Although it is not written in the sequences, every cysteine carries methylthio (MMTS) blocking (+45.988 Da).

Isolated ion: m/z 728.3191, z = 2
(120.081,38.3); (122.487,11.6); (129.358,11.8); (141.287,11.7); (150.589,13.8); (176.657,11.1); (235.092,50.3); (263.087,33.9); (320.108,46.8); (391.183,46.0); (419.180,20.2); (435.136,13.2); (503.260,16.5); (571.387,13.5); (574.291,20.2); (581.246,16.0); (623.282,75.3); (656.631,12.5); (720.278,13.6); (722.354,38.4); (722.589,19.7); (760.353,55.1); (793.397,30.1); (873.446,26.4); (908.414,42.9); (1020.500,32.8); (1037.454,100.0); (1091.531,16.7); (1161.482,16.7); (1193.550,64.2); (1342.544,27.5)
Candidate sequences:
  ICGVEDAVSEMTR 99%
PTMs: only the fixed ones; Calculated mass: 1454.6204 Da; Share of listed intensity explained: 62%; Bonds covered: 8 of 12; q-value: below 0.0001; Stretches of unproven order: S9-R13
Fragment annotation:
(120.081,38.3) unknown; (122.487,11.6) unknown; (129.358,11.8) unknown; (141.287,11.7) unknown; (150.589,13.8) unknown; (176.657,11.1) unknown; (235.092,50.3) a2; (263.087,33.9) b2; (320.108,46.8) b3; (391.183,46.0) a4; (419.180,20.2) b4; (435.136,13.2) internal-CGVE; (503.260,16.5) unknown; (571.387,13.5) unknown; (574.291,20.2) unknown; (581.246,16.0) unknown; (623.282,75.3) y5; (656.631,12.5) unknown; (720.278,13.6) unknown; (722.354,38.4) y6; (722.589,19.7) unknown; (760.353,55.1) unknown; (793.397,30.1) y7; (873.446,26.4) unknown; (908.414,42.9) y8; (1020.500,32.8) unknown; (1037.454,100.0) y9; (1091.531,16.7) unknown; (1161.482,16.7) unknown; (1193.550,64.2) y11; (1342.544,27.5) y12

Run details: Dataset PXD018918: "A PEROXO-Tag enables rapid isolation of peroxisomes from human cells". Taxon: Homo sapiens. Proteins were proteolysed with trypsin. Recorded on Q Exactive HF-X.